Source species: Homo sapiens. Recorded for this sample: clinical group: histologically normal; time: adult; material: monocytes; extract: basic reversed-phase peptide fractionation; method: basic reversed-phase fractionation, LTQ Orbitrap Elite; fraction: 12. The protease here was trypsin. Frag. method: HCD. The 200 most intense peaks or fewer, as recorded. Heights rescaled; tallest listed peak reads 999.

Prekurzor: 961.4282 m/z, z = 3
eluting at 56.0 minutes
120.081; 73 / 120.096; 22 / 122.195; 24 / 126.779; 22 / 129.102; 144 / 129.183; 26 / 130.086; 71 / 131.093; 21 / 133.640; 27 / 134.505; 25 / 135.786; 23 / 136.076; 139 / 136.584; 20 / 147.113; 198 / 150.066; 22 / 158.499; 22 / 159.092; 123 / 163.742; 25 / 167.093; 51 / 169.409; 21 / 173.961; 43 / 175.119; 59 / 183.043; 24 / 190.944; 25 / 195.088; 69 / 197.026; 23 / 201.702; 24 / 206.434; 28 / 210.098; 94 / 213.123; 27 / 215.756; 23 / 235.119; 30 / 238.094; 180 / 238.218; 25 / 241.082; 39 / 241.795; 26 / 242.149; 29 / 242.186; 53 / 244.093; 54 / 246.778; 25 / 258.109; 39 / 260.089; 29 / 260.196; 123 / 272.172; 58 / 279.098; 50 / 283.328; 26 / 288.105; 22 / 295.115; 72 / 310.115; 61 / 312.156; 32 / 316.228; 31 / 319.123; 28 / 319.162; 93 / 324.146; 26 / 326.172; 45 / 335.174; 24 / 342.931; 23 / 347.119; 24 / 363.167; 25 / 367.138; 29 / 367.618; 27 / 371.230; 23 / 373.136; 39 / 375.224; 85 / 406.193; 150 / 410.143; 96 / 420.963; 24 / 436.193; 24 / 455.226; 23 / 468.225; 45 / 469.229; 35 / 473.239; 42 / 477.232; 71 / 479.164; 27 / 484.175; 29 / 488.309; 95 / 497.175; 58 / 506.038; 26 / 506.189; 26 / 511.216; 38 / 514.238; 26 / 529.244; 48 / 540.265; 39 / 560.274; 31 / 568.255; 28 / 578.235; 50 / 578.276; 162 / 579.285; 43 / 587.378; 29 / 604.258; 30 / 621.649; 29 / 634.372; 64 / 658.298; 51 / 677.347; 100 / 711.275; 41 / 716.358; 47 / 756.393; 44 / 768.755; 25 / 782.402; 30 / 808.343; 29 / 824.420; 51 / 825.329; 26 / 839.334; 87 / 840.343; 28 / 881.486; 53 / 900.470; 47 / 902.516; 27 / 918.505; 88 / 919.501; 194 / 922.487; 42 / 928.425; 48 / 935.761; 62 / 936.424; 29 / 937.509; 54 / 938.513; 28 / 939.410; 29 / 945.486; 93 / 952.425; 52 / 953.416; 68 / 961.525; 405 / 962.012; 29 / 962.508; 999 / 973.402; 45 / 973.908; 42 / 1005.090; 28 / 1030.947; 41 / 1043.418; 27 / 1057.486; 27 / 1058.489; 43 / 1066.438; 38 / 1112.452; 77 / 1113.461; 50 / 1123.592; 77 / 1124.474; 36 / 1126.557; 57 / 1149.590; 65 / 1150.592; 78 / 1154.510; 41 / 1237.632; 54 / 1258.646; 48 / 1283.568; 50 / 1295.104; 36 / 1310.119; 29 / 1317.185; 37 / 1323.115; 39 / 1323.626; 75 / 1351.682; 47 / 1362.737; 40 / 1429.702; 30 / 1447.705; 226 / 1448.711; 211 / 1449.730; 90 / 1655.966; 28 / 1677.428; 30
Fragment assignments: 147.113 [y1+ +K], 319.162 [y3+ +GD], 406.193 [y4+ +S], 477.232 [y5+ +A], 578.276 [y6+ +T], 677.347 [y7+ +V], 824.420 [y8+ +F], 937.509 [y9+ +L], 1149.590 [y11+ +PD], 1447.705 [y14+ +PSN], 1323.115 [y24++], 238.094 [b2+ +(+43.01)-GH], 295.115 [b3+ +G], 410.143 [b4+ +D], 497.175 [b5+ +S], 711.275 [b7+ +VD], 839.334 [b8+ +Q], 952.425 [b9+ +L], 1112.452 [b10+ +C(+57.02)], 973.402 [b17++], 129.102 [y1-H2O+], 130.086 [y1-NH3+], 195.088 [y4-NH3++], 560.274 [y6-H2O+], 919.501 [y9-H2O+], 1429.702 [y14-H2O+], 479.164 [b5-H2O+], 578.235 [b6-H2O+], 210.098 [a2+], 235.119 [internal HP], 242.149 [internal QL], 244.093 [internal DQ], 260.089 [internal GDS], 310.115 [internal HGD], 319.123 [internal C(+57.02)W-CO], 324.146 [internal WH], 326.172 [internal PDL], 347.119 [internal C(+57.02)W], 436.193 [internal HPSN], 473.239 [internal PDLF], 484.175 [internal C(+57.02)WH], 511.216 [internal PSNPD], 120.081 [F immonium], 159.092 [W immonium], 840.343 [b8+ isotope], 938.513 [y9+ isotope], 973.908 [b17++ isotope], 1113.461 [b10+ isotope], 1150.592 [y11+ isotope], 1323.626 [y24++ isotope], 1448.711 [y14+ isotope]
First choice: (+43.01)-GHGDSVDQLC(+57.02)WHPSNPDLFVTASGDK, confident, 99%
Molecular formula: C123H180N36O43S
Calculated mass: 2881.2726 Da
Intensity explained: 41%
Backbone bonds with an ion: 18 of 25
Protein match: THO complex subunit 3 (THOC3, Q96J01)
Measured neutral mass: 2881.263 Da